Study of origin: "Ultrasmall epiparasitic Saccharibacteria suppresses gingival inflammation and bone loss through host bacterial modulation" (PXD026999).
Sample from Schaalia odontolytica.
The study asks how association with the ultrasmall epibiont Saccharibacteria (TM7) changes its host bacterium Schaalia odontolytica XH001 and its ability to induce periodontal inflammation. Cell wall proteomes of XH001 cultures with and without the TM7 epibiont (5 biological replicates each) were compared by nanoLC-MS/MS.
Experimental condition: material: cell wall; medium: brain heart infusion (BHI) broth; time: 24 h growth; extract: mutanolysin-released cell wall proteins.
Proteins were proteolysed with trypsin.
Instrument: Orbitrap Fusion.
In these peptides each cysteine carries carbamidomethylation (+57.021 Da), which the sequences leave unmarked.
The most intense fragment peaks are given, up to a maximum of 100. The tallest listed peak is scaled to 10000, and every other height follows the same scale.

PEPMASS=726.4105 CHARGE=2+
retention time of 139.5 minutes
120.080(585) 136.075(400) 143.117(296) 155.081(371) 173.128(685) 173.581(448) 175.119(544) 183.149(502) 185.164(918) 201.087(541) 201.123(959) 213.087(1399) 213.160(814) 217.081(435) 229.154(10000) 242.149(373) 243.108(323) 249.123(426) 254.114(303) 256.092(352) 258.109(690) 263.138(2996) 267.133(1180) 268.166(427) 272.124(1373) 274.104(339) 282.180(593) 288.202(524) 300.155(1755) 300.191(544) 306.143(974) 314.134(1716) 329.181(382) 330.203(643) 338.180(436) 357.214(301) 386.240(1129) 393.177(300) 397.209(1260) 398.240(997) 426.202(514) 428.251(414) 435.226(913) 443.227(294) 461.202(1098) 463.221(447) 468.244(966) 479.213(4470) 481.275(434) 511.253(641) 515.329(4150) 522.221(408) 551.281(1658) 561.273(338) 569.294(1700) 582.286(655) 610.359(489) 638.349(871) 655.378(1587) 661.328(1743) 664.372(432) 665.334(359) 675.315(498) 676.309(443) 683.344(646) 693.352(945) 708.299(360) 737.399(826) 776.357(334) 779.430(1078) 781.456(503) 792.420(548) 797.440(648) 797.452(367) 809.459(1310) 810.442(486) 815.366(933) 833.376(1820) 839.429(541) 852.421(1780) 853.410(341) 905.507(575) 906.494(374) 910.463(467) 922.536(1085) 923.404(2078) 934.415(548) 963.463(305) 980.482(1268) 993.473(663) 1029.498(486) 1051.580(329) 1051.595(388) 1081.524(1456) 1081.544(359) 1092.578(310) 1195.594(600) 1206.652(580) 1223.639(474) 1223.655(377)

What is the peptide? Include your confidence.
IVSLQNPGIEATPI, probability 99%

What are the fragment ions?
- a2, 185.164
- b2, 213.160
- y2, 229.154
- internal PGI, 268.166
- b3-H2O, 282.180
- internal GIE, 300.155
- b3, 300.191
- internal SLQ, 329.181
- y3, 330.203
- internal PGIE, 397.209
- internal VSLQ, 428.251
- internal SLQN, 443.227
- internal PGIEA, 468.244
- internal PGIEAT, 569.294
- b6-NH3, 638.349
- b6, 655.378
- y8-H2O, 779.430
- a8, 781.456
- b8-NH3, 792.420
- y8, 797.440
- b8, 809.459
- b9-NH3, 905.507
- b9, 922.536
- b10, 1051.580
- b12, 1223.655